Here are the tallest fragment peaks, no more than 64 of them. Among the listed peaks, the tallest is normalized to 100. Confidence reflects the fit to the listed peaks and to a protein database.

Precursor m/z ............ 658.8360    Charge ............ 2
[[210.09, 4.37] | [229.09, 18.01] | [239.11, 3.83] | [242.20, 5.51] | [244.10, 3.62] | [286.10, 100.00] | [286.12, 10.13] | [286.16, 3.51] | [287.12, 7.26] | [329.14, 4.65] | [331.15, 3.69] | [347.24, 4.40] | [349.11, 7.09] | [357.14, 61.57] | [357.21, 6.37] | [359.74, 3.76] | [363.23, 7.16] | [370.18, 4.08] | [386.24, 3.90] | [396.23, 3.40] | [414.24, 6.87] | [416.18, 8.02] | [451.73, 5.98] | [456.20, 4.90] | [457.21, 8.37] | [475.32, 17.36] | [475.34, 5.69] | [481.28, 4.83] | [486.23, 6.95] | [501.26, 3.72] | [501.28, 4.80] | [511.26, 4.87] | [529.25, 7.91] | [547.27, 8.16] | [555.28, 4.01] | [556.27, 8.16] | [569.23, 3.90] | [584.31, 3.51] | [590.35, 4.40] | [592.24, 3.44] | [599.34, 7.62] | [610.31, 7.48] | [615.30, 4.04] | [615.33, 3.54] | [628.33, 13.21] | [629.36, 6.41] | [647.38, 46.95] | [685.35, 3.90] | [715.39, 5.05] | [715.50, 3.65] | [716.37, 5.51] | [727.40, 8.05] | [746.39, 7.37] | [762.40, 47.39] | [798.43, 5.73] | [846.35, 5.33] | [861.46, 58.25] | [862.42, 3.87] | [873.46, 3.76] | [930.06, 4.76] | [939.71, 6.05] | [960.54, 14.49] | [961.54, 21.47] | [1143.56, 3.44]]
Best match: (+42.01)-ADGAVVDGDKLSK (prob. 0.99)
Modified residues: acetylation on the N-terminus
Intensity explained: 58%
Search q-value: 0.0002
Observed mass: 1315.657 Da
Stretches of unproven order: A1-D2, K10-K13
Fragment assignments: {"y4": 475.32, "y5 +D": 590.35, "y6 +G": 647.38, "y7 +D": 762.40, "y8 +V": 861.46, "y9 +V": 960.54, "b2 +(+42.01)-AD": 229.09, "b3 +G": 286.10, "b4 +A": 357.14, "b5 +V": 456.20, "b6 +V": 555.28, "y6-H2O": 629.36, "a4": 329.14, "int(DKL)": 357.21, "int(DGDK)": 416.18}

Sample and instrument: Conditions of this sample: extract: PBS wash with protease inhibitors. Protein digestion was performed with trypsin. Data were collected on timsTOF Pro.